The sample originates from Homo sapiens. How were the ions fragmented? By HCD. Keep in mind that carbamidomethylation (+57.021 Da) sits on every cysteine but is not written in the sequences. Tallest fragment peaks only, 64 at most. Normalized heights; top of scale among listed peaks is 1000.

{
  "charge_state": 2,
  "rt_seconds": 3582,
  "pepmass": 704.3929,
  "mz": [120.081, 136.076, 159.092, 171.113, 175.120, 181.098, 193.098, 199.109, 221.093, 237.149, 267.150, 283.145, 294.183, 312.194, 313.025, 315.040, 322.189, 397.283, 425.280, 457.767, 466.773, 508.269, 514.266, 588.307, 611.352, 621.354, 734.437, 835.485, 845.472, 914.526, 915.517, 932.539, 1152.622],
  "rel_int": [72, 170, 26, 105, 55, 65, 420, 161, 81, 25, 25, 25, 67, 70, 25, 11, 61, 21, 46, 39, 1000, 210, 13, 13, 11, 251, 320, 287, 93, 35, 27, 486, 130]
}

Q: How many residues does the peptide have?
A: It has 11 residues.

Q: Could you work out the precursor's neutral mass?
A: 1406.771 Da, found by subtracting 1.00728 from the m/z and multiplying the difference by 2.

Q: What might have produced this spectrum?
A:
- VRGYPTLLWFR, probability 90%

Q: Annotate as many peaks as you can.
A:
| m/z | ion |
|---|---|
| 466.773 | y7(2+) |
| 932.539 | y7 |
| 193.098 | internal GY-CO |
| 734.437 | y5 |
| 835.485 | y6 |
| 621.354 | y4 |
| 508.269 | y3 |
| 136.076 | imm Y |
| 199.109 | internal PT |
| 1152.622 | y9 |
| 171.113 | internal PT-CO |
| 221.093 | internal GY |
| 120.081 | imm F |
| 312.194 | internal PTL |
| 294.183 | internal PTL-H2O |
| 181.098 | internal PT-H2O |
| 322.189 | y2 |
| 175.120 | y1 |
| 425.280 | internal PTLL |
| 457.767 | y7-H2O(2+) |
| 914.526 | y7-H2O |
| 915.517 | y7-NH3 |
| 159.092 | imm W |

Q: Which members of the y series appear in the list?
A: y1, y2, y3, y4, y5, y6, y7 and y9.